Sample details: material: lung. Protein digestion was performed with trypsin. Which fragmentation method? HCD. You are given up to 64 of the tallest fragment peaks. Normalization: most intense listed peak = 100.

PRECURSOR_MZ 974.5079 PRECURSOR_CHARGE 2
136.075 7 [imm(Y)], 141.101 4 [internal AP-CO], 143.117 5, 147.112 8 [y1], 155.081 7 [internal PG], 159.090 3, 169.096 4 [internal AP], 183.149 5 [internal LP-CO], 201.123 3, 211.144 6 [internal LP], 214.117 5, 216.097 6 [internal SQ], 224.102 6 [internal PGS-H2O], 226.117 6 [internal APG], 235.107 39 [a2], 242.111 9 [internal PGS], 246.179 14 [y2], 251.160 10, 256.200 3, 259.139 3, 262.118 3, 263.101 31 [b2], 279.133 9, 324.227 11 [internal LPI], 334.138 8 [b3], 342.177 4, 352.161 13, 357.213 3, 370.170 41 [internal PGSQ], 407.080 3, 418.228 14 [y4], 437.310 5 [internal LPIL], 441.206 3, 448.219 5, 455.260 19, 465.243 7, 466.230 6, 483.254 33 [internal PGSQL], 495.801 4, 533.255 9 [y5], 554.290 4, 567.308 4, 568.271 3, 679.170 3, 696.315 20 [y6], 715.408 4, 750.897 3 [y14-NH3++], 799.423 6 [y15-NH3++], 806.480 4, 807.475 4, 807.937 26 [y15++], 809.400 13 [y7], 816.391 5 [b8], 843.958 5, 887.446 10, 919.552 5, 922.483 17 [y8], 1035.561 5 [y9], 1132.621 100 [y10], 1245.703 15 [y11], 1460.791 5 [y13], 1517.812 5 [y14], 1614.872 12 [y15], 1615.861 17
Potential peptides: {"DFAPGSQLPILLYDGDVK": 0.99}
Modified residues: none
Elemental formula: C90H138N20O28
Bond coverage: 14 of 17
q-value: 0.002